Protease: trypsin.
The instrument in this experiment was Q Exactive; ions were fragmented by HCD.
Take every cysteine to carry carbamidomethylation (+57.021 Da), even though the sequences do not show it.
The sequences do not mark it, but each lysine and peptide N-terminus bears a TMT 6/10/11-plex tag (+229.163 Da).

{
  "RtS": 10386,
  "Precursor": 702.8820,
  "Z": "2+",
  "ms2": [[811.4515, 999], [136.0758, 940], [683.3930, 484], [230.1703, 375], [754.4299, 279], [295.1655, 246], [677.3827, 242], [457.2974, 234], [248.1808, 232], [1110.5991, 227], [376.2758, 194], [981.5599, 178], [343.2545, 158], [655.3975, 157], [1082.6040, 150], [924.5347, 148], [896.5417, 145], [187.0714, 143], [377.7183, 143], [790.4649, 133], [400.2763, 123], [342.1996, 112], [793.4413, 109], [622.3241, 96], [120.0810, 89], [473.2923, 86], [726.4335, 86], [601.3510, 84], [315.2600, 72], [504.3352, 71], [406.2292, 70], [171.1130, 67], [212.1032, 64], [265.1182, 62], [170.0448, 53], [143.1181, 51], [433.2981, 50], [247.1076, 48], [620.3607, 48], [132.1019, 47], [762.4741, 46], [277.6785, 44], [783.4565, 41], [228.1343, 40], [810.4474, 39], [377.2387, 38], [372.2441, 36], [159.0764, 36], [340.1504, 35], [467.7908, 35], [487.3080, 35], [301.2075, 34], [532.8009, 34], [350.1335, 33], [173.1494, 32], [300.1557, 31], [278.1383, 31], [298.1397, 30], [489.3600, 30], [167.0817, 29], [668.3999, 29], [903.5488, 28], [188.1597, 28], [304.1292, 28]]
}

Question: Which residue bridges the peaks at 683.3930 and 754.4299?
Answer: The step is 71.0369; alanine (A) has residue mass 71.0371 and matches it.

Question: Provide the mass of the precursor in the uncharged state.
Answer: In daltons, 1403.749, from (m/z − 1.00728) × 2.

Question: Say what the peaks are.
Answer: y1 132.10 | y2 295.17 | b1 343.25 | b2 400.28 | b3 457.30 | b5 683.39 | b6 754.43 | b7 811.45 | b8 924.53 | b9 981.56 | b10 1110.60 | b7-H2O 793.44 | a1 315.26 | a5 655.40 | a6 726.43 | a7 783.46 | a8 896.54 | a10 1082.60 | int. GL-CO 143.12 | int. GE-CO 159.08 | int. GL 171.11 | int. GE 187.07 | int. GGP 212.10 | int. GLG 228.13 | int. PEA 298.14 | int. LGE 300.16 | int. GEY 350.13 | imm Y 136.08 | cleaved tag 230.17

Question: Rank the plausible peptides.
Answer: LGGPEAGLGEYL
Est. probability: 0.99

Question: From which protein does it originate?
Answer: Ferritin light chain (FTL, P02792), residues 155 to 166.

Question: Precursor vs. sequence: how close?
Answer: From the calculated m/z, 702.8822, an error of -0.3 ppm follows.

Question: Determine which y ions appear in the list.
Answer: y1 and y2.